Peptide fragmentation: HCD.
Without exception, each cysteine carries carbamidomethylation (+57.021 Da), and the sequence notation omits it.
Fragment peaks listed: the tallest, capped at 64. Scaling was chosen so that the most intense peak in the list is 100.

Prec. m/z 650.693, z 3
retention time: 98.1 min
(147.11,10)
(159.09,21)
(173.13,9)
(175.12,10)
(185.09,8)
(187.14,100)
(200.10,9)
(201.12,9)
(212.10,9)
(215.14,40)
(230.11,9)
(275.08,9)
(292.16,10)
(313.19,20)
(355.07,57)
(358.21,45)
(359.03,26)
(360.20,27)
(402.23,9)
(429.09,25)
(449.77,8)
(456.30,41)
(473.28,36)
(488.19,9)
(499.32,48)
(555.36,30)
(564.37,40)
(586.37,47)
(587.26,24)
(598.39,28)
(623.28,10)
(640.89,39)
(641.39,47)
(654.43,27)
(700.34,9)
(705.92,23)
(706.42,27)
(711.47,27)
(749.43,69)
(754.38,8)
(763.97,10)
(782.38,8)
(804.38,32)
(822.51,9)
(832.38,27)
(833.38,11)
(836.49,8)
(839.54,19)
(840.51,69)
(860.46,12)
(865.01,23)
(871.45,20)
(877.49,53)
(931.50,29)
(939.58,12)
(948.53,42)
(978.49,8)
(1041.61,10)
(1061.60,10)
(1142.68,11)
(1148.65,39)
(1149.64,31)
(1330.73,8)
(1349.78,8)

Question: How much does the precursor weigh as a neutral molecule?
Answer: Evaluating 3 × (m/z − 1.00728) gives 1949.057 Da.

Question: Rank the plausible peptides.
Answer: TITGSAASISLAQYLINAR (confidence 99%)

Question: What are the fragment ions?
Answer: y1 = 175.12, a2 = 187.14, int. SAA-18 = 212.10, b2 = 215.14, int. SAA = 230.11, int. LAQ = 313.19, y3 = 360.20, y4 = 473.28, y5 = 586.37, y6 = 749.43, y7-17 = 860.46, b10-18 = 871.45, y7 = 877.49, y8-17 = 931.50, y8 = 948.53, y9 = 1061.60, y10 = 1148.65, y12-18 = 1330.73

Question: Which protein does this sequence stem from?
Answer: Poly(rC)-binding protein 1 (PCBP1, Q15365), residues 328 to 346.

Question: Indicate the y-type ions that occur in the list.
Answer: y1, y3, y4, y5, y6, y7, y8, y9 and y10.

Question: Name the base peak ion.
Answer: At m/z 187.14 the ion is a2, which denotes the first 2 residues (TI), charge 1+, minus CO.

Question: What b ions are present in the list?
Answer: b2.